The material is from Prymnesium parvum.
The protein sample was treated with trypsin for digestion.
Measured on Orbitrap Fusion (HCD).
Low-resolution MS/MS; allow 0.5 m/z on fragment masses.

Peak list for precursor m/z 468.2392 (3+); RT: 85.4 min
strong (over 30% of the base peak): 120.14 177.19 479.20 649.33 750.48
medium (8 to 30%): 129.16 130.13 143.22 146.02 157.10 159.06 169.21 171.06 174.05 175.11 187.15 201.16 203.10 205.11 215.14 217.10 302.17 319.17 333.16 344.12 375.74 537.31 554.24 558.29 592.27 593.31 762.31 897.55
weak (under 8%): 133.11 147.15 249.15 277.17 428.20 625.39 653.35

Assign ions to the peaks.
y(1)+	175.11
y(4)+	554.24
y(6)+	750.48
y(7)+	897.55
y(8)+++	333.16
b(2)+	205.11
b(10)++	558.29
y(1)-H2O+	157.10
y(4)-NH3+	537.31
b(2)-H2O+	187.15
a(2)+	177.19
y(6)++ or b(7)++	375.74
imm. F	120.14

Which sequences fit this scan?
GFSDVFPVEHLR
Conf.: 99%

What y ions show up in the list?
y1, y4, y6, y7 and y8.